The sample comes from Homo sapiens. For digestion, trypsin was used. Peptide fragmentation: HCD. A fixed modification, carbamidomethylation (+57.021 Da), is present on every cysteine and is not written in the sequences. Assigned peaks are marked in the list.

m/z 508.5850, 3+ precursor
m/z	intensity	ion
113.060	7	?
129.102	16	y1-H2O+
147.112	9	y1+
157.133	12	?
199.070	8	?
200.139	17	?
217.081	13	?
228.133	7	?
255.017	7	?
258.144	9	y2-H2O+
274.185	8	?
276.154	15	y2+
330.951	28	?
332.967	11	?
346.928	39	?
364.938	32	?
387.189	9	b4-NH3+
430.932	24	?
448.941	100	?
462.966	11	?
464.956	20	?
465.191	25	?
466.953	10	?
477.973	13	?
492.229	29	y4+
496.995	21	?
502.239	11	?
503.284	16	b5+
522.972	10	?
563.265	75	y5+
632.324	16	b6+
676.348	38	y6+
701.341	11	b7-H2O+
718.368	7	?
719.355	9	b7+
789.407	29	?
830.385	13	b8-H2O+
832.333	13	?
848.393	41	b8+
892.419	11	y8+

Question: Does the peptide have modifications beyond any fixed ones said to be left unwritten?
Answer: None to report.

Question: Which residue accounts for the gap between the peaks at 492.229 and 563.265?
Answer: They sit 71.036 apart, and that matches alanine (A) (residue mass 71.037).

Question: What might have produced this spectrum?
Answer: {"KSSTVESEIASEEK": 0.99}

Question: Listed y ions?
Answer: y1, y2, y4, y5, y6 and y8.

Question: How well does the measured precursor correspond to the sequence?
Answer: The error is -2.0 ppm, given a calculated m/z of 508.5860.

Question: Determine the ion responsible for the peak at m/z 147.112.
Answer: Identity of m/z 147.112: y1+ - the last residue (K), charge 1+.